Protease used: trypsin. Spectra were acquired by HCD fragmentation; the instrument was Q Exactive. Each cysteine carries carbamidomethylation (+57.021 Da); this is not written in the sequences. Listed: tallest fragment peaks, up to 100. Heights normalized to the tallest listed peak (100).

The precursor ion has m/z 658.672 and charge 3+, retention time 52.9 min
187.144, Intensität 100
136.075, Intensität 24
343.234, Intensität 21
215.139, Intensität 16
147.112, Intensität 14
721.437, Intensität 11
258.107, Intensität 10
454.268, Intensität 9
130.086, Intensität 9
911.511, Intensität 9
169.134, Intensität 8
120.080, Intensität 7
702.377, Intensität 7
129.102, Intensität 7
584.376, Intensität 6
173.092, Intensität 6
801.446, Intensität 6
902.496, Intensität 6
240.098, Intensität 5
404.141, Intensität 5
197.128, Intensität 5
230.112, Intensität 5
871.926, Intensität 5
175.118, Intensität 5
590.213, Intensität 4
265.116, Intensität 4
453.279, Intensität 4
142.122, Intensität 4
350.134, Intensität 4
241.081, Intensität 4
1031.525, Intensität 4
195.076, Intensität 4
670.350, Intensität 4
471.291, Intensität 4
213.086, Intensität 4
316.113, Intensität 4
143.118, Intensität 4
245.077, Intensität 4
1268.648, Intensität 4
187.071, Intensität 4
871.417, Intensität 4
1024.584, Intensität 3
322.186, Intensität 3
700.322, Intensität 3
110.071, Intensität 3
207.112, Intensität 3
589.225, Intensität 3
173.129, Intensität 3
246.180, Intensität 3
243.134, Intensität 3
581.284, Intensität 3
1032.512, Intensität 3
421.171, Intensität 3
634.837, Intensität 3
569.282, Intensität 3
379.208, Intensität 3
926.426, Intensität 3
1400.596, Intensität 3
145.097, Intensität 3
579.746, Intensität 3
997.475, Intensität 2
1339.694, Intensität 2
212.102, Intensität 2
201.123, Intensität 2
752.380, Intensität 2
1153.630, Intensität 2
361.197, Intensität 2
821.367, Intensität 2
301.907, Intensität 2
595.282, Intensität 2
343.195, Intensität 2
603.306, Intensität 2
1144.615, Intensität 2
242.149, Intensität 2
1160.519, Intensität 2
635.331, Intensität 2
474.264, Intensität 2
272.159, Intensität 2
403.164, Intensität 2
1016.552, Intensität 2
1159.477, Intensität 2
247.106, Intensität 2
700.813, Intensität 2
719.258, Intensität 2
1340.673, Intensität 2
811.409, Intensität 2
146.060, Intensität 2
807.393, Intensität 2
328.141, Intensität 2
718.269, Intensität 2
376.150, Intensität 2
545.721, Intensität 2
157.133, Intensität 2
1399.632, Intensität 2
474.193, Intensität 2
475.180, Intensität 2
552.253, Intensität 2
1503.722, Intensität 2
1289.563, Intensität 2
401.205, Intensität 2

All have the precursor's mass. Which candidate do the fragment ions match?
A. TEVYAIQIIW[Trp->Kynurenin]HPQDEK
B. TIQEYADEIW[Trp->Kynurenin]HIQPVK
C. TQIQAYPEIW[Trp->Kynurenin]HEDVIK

TIQEYADEIW[Trp->Kynurenin]HIQPVK, listed as B. Matching the b and y ions to the spectrum gives 1 for A, 17 for B and 6 for C.

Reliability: strong, 90%
Labelled peaks:
110.071	imm(H)
129.102	y1-H2O
130.086	y1-NH3
136.075	imm(Y)
147.112	y1
187.071	internal AD
187.144	a2
197.128	b2-H2O
215.139	b2
230.112	internal QE-CO
240.098	internal QE-H2O
242.149	internal IQ
243.134	internal EI
245.077	internal DE
246.180	y2
258.107	internal QE
316.113	internal ADE
328.141	internal W[Trp->Kynurenin]H
343.195	b3
343.234	y3
350.134	internal YAD
379.208	internal HIQ
421.171	internal QEY
453.279	y4-H2O
454.268	y4-NH3
471.291	y4
569.282	internal W[Trp->Kynurenin]HIQ
584.376	y5
634.837	y10²⁺
670.350	y11²⁺
721.437	y6
807.393	b13-H2O²⁺
821.367	b7
871.417	y14-H2O²⁺
871.926	y14-NH3²⁺
911.511	y7
1024.584	y8
1153.630	y9
1268.648	y10
1339.694	y11
1503.722	b12